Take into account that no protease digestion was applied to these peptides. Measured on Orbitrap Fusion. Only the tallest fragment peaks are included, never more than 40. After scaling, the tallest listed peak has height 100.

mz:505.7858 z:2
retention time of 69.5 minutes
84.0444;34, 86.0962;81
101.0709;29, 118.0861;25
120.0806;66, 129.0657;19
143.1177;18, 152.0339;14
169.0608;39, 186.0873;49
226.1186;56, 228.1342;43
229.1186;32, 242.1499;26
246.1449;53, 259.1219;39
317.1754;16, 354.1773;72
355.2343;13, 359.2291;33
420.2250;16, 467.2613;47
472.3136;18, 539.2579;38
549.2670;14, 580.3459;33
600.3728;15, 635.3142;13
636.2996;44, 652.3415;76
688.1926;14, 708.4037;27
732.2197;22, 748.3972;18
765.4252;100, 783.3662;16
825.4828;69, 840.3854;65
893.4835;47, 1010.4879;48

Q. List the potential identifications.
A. GQPQQLLQV [99%]

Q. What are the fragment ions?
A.
immonium Q-NH3 84.0444
immonium L/I 86.0962
immonium Q 101.0709
y1 118.0861
b2-NH3 169.0608
b2 186.0873
int. QP 226.1186
y2-H2O 228.1342
y2-NH3 229.1186
int. QL 242.1499
y2 246.1449
int. QPQ 354.1773
int. QLL 355.2343
y3 359.2291
int. PQQL 467.2613
y4 472.3136
b5 539.2579
int. PQQLL 580.3459
y5 600.3728
b6-NH3 635.3142
b6 652.3415
int. PQQLLQ 708.4037
b7-NH3 748.3972
b7 765.4252
y7 825.4828
b8 893.4835